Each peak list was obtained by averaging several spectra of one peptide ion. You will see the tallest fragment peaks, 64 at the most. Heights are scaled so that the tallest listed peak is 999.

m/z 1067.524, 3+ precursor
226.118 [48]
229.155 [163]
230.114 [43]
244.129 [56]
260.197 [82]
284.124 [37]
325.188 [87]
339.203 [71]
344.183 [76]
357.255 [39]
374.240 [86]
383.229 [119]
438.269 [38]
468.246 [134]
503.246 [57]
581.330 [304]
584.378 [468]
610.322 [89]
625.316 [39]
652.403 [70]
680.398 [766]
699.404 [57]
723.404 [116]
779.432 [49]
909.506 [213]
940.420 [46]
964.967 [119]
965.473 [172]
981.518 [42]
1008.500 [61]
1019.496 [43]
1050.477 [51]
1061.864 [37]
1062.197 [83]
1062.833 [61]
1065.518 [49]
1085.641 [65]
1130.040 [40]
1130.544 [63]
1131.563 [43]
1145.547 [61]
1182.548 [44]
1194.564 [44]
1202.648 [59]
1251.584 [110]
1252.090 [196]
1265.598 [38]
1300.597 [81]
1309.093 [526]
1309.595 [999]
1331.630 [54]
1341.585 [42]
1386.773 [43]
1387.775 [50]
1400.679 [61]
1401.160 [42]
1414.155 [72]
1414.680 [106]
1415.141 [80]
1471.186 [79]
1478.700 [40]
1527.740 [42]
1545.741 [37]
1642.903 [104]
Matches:
  RAEYFSGELETFLLMARDEQDDPLNLK (0.90)
Formula: C141H218N36O47S | Share of listed intensity explained: 46% | Taxon: Escherichia coli | Order taken from the database: R1-E8, L9-E10, T11-D18, Q20-D21, P23-L24
Explained peaks: 260.20 -> y(2); 325.19 -> internal PLN; 344.18 -> internal LET; 374.24 -> y(3); 438.27 -> internal PLNL; 584.38 -> y(5); 699.40 -> y(6); 940.42 -> b(8); 1065.52 -> b(18)++; 1130.04 -> b(19)++; 1130.54 -> b(19)++ isotope; 1182.55 -> b(10); 1251.58 -> b(21)++; 1252.09 -> b(21)++ isotope; 1300.60 -> b(22)-NH3++; 1309.09 -> b(22)++; 1309.60 -> b(22)++ isotope; 1414.16 -> b(24)++; 1414.68 -> b(24)++ isotope; 1471.19 -> b(25)++; 1478.70 -> y(25)-NH3++; 1527.74 -> b(26)++

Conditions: The sample derives from Escherichia coli. Fragmentation: HCD.